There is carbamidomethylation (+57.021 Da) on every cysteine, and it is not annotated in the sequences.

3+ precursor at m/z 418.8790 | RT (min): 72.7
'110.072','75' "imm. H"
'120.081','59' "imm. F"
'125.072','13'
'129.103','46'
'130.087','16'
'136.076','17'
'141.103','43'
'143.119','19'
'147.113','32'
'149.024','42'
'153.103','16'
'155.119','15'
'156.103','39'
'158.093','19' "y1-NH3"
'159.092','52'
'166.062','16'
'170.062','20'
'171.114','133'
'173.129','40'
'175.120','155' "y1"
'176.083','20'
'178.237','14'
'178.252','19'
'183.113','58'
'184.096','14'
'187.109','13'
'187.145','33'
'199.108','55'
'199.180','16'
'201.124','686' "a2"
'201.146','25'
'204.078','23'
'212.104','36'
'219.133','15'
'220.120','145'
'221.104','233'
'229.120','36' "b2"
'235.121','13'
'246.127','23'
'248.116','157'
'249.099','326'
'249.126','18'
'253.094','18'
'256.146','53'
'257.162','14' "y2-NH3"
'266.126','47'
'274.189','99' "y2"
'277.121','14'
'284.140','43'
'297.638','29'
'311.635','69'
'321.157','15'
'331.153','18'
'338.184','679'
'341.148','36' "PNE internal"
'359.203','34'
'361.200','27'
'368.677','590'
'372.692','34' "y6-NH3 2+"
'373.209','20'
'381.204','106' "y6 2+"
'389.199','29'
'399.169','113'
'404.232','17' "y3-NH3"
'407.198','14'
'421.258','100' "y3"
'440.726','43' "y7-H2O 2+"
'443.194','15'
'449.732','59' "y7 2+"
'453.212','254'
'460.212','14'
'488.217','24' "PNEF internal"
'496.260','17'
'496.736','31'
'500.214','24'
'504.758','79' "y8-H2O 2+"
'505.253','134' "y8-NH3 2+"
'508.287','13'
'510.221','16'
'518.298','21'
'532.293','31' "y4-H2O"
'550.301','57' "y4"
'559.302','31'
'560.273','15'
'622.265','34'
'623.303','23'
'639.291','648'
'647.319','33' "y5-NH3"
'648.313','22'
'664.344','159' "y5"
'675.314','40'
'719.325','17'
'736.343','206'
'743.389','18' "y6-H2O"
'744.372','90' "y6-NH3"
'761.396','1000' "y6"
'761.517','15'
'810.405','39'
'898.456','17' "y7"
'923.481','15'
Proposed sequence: DLQHPNEFVR
Confidence in the match: 0.99
Other candidates: none
Chemical formula: C55H83N17O17
Mass error: -0.1 ppm
Protein's organism: Caenorhabditis elegans
Neutral mass: 1253.615 Da
Order taken from the database: D1-L2

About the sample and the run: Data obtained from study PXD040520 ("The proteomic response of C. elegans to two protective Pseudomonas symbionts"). Organism(s): Caenorhabditis elegans. The sample: material: whole body; genotype: wild type; treatment: Pseudomonas lurida MYb11; time: 12 h post L4 (young adult); medium: peptone-free medium plates. Peptides were produced with trypsin as the protease. The peptide ions were fragmented by HCD; the mass spectrometer was Orbitrap Fusion Lumos.